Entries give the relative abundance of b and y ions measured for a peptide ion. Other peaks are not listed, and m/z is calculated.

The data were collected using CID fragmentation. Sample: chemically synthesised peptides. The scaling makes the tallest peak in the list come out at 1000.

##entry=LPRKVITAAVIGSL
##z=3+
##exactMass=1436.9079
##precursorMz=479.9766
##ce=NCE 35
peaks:
184.126[1] [b3++]
211.144[3] [b2+]
219.134[46] [y2+]
248.174[2] [b4++]
276.155[71] [y3+]
297.708[7] [b5++]
354.250[35] [b6++]
367.245[3] [b3+]
389.239[83] [y4+]
404.774[11] [b7++]
440.292[17] [b8++]
488.308[4] [y5+]
495.340[7] [b4+]
525.345[278] [b10++]
559.345[6] [y6+]
581.887[559] [b11++]
594.409[8] [b5+]
610.398[207] [b12++]
614.393[2] [y12++]
630.382[1] [y7+]
653.914[1000] [b13++]
662.919[6] [y13++]
707.493[6] [b6+]
731.430[2] [y8+]
808.540[2] [b7+]
844.514[1] [y9+]
879.577[1] [b8+]
950.615[2] [b9+]
1049.683[1] [b10+]
//

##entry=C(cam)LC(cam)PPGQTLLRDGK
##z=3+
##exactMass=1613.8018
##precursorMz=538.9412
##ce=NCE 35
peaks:
160.084[1] [y3++]
204.134[43] [y2+]
238.135[1] [y4++]
274.122[96] [b2+]
294.677[6] [y5++]
319.161[4] [y3+]
351.219[6] [y6++]
401.743[8] [y7++]
434.153[174] [b3+]
465.772[14] [y8++]
475.262[8] [y4+]
494.283[15] [y9++]
531.205[20] [b4+]
542.809[14] [y10++]
588.346[20] [y5+]
591.336[495] [y11++]
628.258[6] [b5+]
648.831[8] [b11++]
671.351[1000] [y12++]
685.280[6] [b6+]
701.430[12] [y6+]
706.345[117] [b12++]
727.893[39] [y13++]
734.855[122] [b13++]
802.478[10] [y7+]
813.338[3] [b7+]
914.386[3] [b8+]
930.537[15] [y8+]
987.558[2] [y9+]
1027.470[2] [b9+]
1084.611[5] [y10+]
1140.554[2] [b10+]
1181.664[1] [y11+]
//

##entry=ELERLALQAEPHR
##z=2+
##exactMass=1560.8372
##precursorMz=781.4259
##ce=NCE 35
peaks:
243.134[21] [b2+]
312.178[17] [y2+]
369.188[12] [y6++]
372.177[10] [b3+]
409.231[754] [y3+]
413.245[6] [b7++]
461.249[6] [y8++]
477.274[18] [b8++]
528.278[78] [b4+]
538.273[64] [y4+]
577.314[12] [b10++]
595.841[535] [y10++]
609.310[583] [y5+]
641.362[34] [b5+]
694.370[101] [b12++]
712.399[37] [b6+]
716.905[689] [y12++]
737.369[207] [y6+]
825.483[50] [b7+]
850.453[159] [y7+]
921.490[211] [y8+]
953.541[83] [b8+]
1024.579[138] [b9+]
1034.574[247] [y9+]
1153.621[1000] [b10+]
1190.675[2] [y10+]
1250.674[12] [b11+]
1319.718[3] [y11+]
1387.733[411] [b12+]
1432.802[1] [y12+]
//

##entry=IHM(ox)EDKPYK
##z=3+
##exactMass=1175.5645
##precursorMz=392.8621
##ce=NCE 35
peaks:
126.079[7] [b2++]
147.113[195] [y1+]
204.118[64] [y3++]
251.150[276] [b2+]
264.118[46] [b4++]
268.166[187] [y4++]
310.176[63] [y2+]
321.631[137] [b5++]
325.679[863] [y5++]
385.679[189] [b6++]
398.186[41] [b3+]
407.229[318] [y3+]
434.205[81] [b7++]
463.718[806] [y7++]
515.737[515] [b8++]
527.228[288] [b4+]
532.247[1000] [y8++]
535.324[65] [y4+]
642.255[157] [b5+]
650.351[18] [y5+]
770.350[29] [b6+]
779.393[13] [y6+]
926.429[13] [y7+]
//

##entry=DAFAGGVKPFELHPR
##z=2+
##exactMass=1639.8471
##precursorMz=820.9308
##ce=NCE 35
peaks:
272.172[75] [y2+]
334.140[46] [b3+]
405.177[35] [b4+]
409.231[59] [y3+]
422.222[7] [b9++]
448.243[16] [y7++]
462.198[23] [b5+]
512.290[51] [y8++]
519.220[116] [b6+]
522.315[222] [y4+]
560.277[19] [b11++]
590.335[84] [y10++]
616.819[33] [b12++]
618.288[193] [b7+]
618.846[193] [y11++]
651.357[57] [y5+]
654.365[181] [y12++]
685.349[45] [b13++]
727.899[125] [y13++]
746.383[68] [b8+]
763.417[503] [y14++]
798.426[202] [y6+]
843.436[36] [b9+]
895.478[1000] [y7+]
990.504[64] [b10+]
1023.573[487] [y8+]
1119.547[81] [b11+]
1122.642[86] [y9+]
1179.663[86] [y10+]
1232.631[54] [b12+]
1236.685[171] [y11+]
1307.722[52] [y12+]
1369.690[128] [b13+]
1466.743[18] [b14+]
//

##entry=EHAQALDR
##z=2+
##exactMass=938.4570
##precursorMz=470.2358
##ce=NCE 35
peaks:
175.119[981] [y1+]
267.109[306] [b2+]
290.146[166] [y2+]
301.666[10] [y5++]
325.666[13] [b6++]
337.185[44] [y6++]
338.146[153] [b3+]
383.180[52] [b7++]
403.230[266] [y3+]
405.714[172] [y7++]
466.204[16] [b4+]
474.267[162] [y4+]
537.242[78] [b5+]
602.326[394] [y5+]
650.326[33] [b6+]
673.363[1000] [y6+]
765.353[72] [b7+]
810.422[12] [y7+]
//